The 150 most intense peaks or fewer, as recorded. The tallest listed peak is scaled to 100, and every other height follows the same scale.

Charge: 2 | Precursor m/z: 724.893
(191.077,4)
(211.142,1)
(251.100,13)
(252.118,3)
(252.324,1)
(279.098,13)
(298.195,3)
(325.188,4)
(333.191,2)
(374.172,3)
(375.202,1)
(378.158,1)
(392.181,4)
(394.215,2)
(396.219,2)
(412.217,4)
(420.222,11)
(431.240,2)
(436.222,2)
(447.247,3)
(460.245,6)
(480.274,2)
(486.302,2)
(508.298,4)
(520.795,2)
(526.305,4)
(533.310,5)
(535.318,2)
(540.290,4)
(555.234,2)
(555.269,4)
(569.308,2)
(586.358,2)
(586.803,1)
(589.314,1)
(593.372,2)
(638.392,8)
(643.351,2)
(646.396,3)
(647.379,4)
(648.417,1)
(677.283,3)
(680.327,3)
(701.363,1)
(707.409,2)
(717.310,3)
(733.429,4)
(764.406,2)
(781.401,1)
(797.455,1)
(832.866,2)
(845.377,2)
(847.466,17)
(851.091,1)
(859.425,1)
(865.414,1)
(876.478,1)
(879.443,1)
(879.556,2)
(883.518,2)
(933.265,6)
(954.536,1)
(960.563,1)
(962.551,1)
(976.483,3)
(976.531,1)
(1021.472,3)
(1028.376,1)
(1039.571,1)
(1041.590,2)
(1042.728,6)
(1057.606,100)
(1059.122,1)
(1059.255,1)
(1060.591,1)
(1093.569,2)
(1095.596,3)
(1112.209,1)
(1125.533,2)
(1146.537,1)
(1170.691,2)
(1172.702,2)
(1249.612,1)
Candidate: DYIPLNSILSWK - 0.99
Modifications: none
Formula: C69H105N15O19
Calculated mass: 1447.7711 Da
Source protein: ADP-ribose glycohydrolase MACROD2 (MACROD2, A1Z1Q3)
Residues: 33-44
Species: Homo sapiens
Measured neutral mass: 1447.771 Da
Residues the ladder does not order: D1-Y2, W11-K12
Explained peaks: 333.19 y2 | 420.22 y3 | 533.31 y4 | 646.40 y5 | 733.43 y6 | 847.47 y7 | 960.56 y8 | 1057.61 y9 | 1170.69 y10 | 279.10 b2 | 392.18 b3 | 520.80 y9-17^2 | 374.17 b3-18 | 251.10 a2 | 325.19 int(PLN) | 412.22 int(PLNS) | 638.39 int(PLNSIL)

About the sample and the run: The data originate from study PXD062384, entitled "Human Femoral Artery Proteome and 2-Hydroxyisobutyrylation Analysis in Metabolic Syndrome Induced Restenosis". The sample comes from Homo sapiens. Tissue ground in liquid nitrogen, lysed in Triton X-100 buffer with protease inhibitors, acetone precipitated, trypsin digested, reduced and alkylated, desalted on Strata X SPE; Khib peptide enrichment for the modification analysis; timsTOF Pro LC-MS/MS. Protein cleavage by trypsin. Instrument: timsTOF Pro. Where isotope peaks gave a fragment's charge, it was converted to its singly charged m/z.